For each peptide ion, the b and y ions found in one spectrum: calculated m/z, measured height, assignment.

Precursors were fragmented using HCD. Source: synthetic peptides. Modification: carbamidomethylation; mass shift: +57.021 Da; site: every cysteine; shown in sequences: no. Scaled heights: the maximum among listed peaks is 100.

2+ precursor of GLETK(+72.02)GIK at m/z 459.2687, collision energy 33
| 147.113 | 23 | (y1+)
| 171.113 | 35 | (b2+)
| 259.171 | 1 | (y4++)
| 260.197 | 6 | (y2+)
| 300.155 | 2 | (b3+)
| 309.695 | 1 | (y5++)
| 317.218 | 37 | (y3+)
| 329.674 | 1 | (b6++)
| 374.216 | 1 | (y6++)
| 401.203 | 1 | (b4+)
| 430.758 | 1 | (y7++)
| 517.334 | 25 | (y4+)
| 601.319 | 4 | (b5+)
| 618.382 | 51 | (y5+)
| 658.341 | 1 | (b6+)
| 747.425 | 100 | (y6+)

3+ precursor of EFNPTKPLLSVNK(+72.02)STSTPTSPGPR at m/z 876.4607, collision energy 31
| 165.100 | 3 | (y3++)
| 175.119 | 30 | (y1+)
| 257.143 | 2 | (y5++)
| 272.172 | 6 | (y2+)
| 277.118 | 15 | (b2+)
| 329.193 | 8 | (y3+)
| 356.193 | 16 | (y7++)
| 391.161 | 15 | (b3+)
| 406.717 | 3 | (y8++)
| 426.246 | 37 | (y4+)
| 464.250 | 1 | (b8++)
| 513.278 | 14 | (y5+)
| 544.273 | 10 | (y11++)
| 589.262 | 2 | (b5+)
| 613.843 | 3 | (b11++)
| 614.326 | 14 | (y6+)
| 711.378 | 100 | (y7+)
| 717.357 | 29 | (b6+)
| 770.922 | 21 | (b13++)
| 794.402 | 5 | (y15++)
| 812.426 | 43 | (y8+)
| 814.438 | 3 | (b14++)
| 899.458 | 40 | (y9+)
| 927.493 | 7 | (b8+)
| 1000.506 | 31 | (y10+)
| 1040.578 | 7 | (b9+)
| 1087.538 | 51 | (y11+)
| 1101.568 | 2 | (b20++)
| 1127.609 | 2 | (b10+)
| 1287.654 | 5 | (y12+)
| 1340.721 | 16 | (b12+)
| 1401.697 | 8 | (y13+)
| 1500.765 | 3 | (y14+)
| 1540.837 | 2 | (b13+)

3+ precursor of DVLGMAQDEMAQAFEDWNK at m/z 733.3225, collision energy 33
| 147.113 | 14 | (y1+)
| 215.103 | 100 | (b2+)
| 261.156 | 56 | (y2+)
| 328.187 | 22 | (b3+)
| 385.208 | 34 | (b4+)
| 419.690 | 6 | (y6++)
| 447.235 | 53 | (y3+)
| 516.249 | 19 | (b5+)
| 562.262 | 53 | (y4+)
| 587.286 | 8 | (b6+)
| 691.305 | 55 | (y5+)
| 715.344 | 9 | (b7+)
| 830.371 | 9 | (b8+)
| 838.373 | 86 | (y6+)
| 909.410 | 94 | (y7+)
| 959.414 | 36 | (b9+)
| 1037.469 | 28 | (y8+)
| 1090.454 | 12 | (b10+)
| 1108.506 | 50 | (y9+)
| 1239.546 | 14 | (y10+)
| 1368.589 | 7 | (y11+)
| 1483.616 | 16 | (y12+)

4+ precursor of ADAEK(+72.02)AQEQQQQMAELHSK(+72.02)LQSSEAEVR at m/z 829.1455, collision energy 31
| 175.119 | 44 | (y1+)
| 187.071 | 40 | (b2+)
| 237.637 | 1 | (y4++)
| 258.108 | 50 | (b3+)
| 274.187 | 32 | (y2+)
| 387.151 | 45 | (b4+)
| 389.190 | 3 | (y7++)
| 403.230 | 7 | (y3+)
| 453.220 | 10 | (y8++)
| 458.206 | 30 | (b8++)
| 474.267 | 49 | (y4+)
| 509.762 | 5 | (y9++)
| 519.274 | 3 | (y13+++)
| 586.265 | 28 | (b10++)
| 587.267 | 89 | (b5+)
| 603.310 | 28 | (y5+)
| 650.294 | 8 | (b11++)
| 653.336 | 1 | (y11++)
| 658.304 | 56 | (b6+)
| 670.306 | 5 | (b17+++)
| 672.334 | 5 | (y17+++)
| 690.342 | 40 | (y6+)
| 699.316 | 16 | (b18+++)
| 714.323 | 20 | (b12++)
| 721.865 | 47 | (y12++)
| 777.374 | 100 | (y7+)
| 786.363 | 34 | (b7+)
| 815.362 | 5 | (b14++)
| 842.929 | 33 | (y14++)
| 878.447 | 87 | (y15++)
| 879.884 | 2 | (b15++)
| 905.432 | 41 | (y8+)
| 915.405 | 27 | (b8+)
| 943.967 | 90 | (y16++)
| 976.477 | 9 | (y24+++)
| 1007.997 | 50 | (y17++)
| 1018.516 | 41 | (y9+)
| 1043.464 | 12 | (b9+)
| 1072.026 | 43 | (y18++)
| 1081.513 | 1 | (y27+++)
| 1136.055 | 10 | (y19++)
| 1171.523 | 23 | (b10+)
| 1200.085 | 10 | (y20++)
| 1218.632 | 18 | (y10+)
| 1299.581 | 4 | (b11+)
| 1305.664 | 32 | (y11+)
| 1328.635 | 9 | (y22++)
| 1420.654 | 2 | (b24++)
| 1442.723 | 15 | (y12+)
| 1520.694 | 4 | (b26++)
| 1555.807 | 2 | (y13+)
| 1558.680 | 1 | (b13+)
| 1621.765 | 1 | (y27++)
| 1684.850 | 4 | (y14+)
| 1755.887 | 1 | (y15+)

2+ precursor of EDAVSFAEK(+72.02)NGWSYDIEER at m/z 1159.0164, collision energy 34
| 175.119 | 100 | (y1+)
| 245.077 | 41 | (b2+)
| 304.162 | 37 | (y2+)
| 316.114 | 53 | (b3+)
| 433.204 | 24 | (y3+)
| 546.288 | 63 | (y4+)
| 911.411 | 21 | (y7+)
| 1154.511 | 41 | (y9+)
| 1268.554 | 43 | (y10+)

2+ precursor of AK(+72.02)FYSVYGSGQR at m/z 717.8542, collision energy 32
| 175.119 | 53 | (y1+)
| 272.160 | 100 | (b2+)
| 303.178 | 1 | (y2+)
| 360.199 | 6 | (y3+)
| 419.229 | 38 | (b3+)
| 447.231 | 7 | (y4+)
| 504.252 | 30 | (y5+)
| 508.743 | 2 | (y9++)
| 538.258 | 26 | (b9++)
| 582.292 | 1 | (b4+)
| 667.316 | 38 | (y6+)
| 669.324 | 26 | (b5+)
| 682.336 | 4 | (y11++)
| 766.384 | 22 | (y7+)
| 768.393 | 3 | (b6+)
| 853.416 | 34 | (y8+)
| 931.456 | 16 | (b7+)
| 1016.480 | 47 | (y9+)
| 1163.548 | 41 | (y10+)

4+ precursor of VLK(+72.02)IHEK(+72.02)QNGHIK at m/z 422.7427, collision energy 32
| 147.113 | 84 | (y1+)
| 199.132 | 4 | (y3++)
| 213.160 | 23 | (b2+)
| 227.642 | 3 | (y4++)
| 260.197 | 39 | (y2+)
| 284.664 | 8 | (y5++)
| 332.213 | 1 | (b5++)
| 348.693 | 2 | (y6++)
| 374.217 | 45 | (b8+++)
| 388.204 | 4 | (y9+++)
| 396.734 | 1 | (b6++)
| 397.256 | 12 | (y3+)
| 425.898 | 5 | (y10+++)
| 431.238 | 1 | (b10+++)
| 448.751 | 5 | (y7++)
| 454.277 | 28 | (y4+)
| 492.604 | 72 | (y11+++)
| 496.792 | 3 | (b7++)
| 513.272 | 12 | (y8++)
| 526.360 | 1 | (b4+)
| 530.298 | 100 | (y12+++)
| 560.822 | 3 | (b8++)
| 568.320 | 48 | (y5+)
| 581.802 | 79 | (y9++)
| 638.344 | 83 | (y10++)
| 646.354 | 1 | (b10++)
| 663.419 | 1 | (b5+)
| 696.379 | 19 | (y6+)
| 738.402 | 61 | (y11++)
| 771.425 | 1 | (b12++)
| 792.461 | 1 | (b6+)
| 896.495 | 8 | (y7+)
| 992.578 | 3 | (b7+)
| 1025.537 | 18 | (y8+)
| 1120.636 | 1 | (b8+)
| 1162.596 | 2 | (y9+)
| 1291.700 | 1 | (b10+)